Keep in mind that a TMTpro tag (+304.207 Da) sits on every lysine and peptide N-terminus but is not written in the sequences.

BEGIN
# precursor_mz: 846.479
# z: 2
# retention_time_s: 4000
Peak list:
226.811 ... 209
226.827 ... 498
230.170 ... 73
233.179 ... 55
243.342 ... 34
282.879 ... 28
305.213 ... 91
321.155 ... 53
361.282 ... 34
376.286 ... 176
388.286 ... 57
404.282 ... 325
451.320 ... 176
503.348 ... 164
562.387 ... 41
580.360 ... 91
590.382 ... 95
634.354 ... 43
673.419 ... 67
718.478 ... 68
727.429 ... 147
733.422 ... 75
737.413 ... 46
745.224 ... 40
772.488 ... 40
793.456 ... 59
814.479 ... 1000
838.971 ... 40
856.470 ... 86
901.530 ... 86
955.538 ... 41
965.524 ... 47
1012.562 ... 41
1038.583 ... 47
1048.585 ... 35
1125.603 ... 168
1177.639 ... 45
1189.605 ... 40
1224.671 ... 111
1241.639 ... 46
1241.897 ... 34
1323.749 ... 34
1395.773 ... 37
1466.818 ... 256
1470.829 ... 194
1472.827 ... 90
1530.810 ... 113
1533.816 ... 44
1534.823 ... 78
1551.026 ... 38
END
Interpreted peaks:
ion	m/z
y1+	451.320
y2+	580.360
y3+	727.429
y4+	856.470
y5+	955.538
y7+	1189.605
b1+	404.282
b2+	503.348
b3+	590.382
b4+	737.413
b6+	965.524
b8+	1241.639
y7-CH4SO+	1125.603
y8-CH4SO+	1224.671
b4-CH4SO+	673.419
b5-CH4SO+	772.488
b6-CH4SO+	901.530
b8-CH4SO+	1177.639
a1+	376.286
a3+	562.387
p-CH4SO++	814.479
cleaved tag	305.213
Proposed sequence: VVSM[+15.9949]VEFEK [0.99]
PTMs: oxidation on M4
Calculated mass: 1690.9461 Da
Share of listed intensity explained: 57%
Cleavages seen: 8 of 8
Neutral mass: 1690.943 Da
Order not shown by the fragments: none

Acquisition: Proteins were cut into peptides with trypsin. Instrument: Orbitrap Fusion Lumos.